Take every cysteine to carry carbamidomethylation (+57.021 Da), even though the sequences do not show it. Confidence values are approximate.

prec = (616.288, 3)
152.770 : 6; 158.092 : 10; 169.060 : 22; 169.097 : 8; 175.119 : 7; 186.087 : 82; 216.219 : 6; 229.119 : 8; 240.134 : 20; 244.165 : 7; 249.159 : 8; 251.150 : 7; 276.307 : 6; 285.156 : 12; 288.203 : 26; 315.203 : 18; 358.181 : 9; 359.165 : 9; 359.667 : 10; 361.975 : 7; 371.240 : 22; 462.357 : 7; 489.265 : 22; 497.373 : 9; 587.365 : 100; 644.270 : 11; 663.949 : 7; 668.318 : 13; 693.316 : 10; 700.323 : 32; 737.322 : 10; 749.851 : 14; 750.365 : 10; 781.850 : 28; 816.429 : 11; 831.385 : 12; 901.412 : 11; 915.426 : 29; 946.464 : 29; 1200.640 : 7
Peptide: ANVYLM(ox)SHPE(me)EACPAK [0.20]; or ANVYLM(ox)SHPEE(me)ACPAK [0.20]
Too few site-determining ions to place the modification firmly.
Observed mass: 1845.842 Da
Explained peaks, assuming the first: {"315.20": "y3", "915.43": "y8", "700.32": "y12(2+)", "781.85": "y13(2+)", "831.39": "y14(2+)", "186.09": "b2", "285.16": "b3", "668.32": "y12-CH4SO(2+)", "749.85": "y13-CH4SO(2+)", "169.06": "b2-NH3", "158.09": "a2"}

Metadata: The sample material stems from Aquifex aeolicus. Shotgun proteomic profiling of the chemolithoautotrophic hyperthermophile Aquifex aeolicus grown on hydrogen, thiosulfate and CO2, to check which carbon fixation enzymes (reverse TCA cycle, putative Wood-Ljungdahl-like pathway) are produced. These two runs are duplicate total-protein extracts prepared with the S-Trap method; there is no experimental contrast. Conditions of this sample: strain: VF5; material: cells; medium: SME mineral medium with H2/CO2 and thiosulfate; time: late exponential phase; extract: soluble fraction. Enzyme: trypsin. For these measurements the instrument was Q Exactive and fragmentation was done by HCD.